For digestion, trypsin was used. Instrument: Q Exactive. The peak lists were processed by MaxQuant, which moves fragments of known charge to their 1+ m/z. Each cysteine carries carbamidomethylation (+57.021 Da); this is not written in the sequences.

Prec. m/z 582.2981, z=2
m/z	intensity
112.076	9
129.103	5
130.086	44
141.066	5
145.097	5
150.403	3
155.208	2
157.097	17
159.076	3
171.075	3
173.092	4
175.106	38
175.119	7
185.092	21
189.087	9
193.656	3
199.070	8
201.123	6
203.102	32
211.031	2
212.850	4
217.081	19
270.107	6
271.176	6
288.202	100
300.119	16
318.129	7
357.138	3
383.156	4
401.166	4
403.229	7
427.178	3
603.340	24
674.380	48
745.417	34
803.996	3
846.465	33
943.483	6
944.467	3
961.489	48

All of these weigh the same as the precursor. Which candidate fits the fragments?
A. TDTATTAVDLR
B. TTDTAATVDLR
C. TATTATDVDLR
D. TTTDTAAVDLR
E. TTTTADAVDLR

TTDTAATVDLR, option B. Matched b and y ion counts: 7 for A, 10 for B, 4 for C, 6 for D and 5 for E.

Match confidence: 0.99
Peak labels:
- internal TA-CO, 145.097
- internal TA, 173.092
- a2, 175.106
- y1, 175.119
- b2-H2O, 185.092
- internal TD-CO, 189.087
- internal TD-H2O, 199.070
- internal TV, 201.123
- b2, 203.102
- internal TD, 217.081
- y2-NH3, 271.176
- y2, 288.202
- b3-H2O, 300.119
- b3, 318.129
- b4-H2O, 401.166
- y3, 403.229
- y5, 603.340
- y6, 674.380
- y7, 745.417
- y8, 846.465
- y9-H2O, 943.483
- y9-NH3, 944.467
- y9, 961.489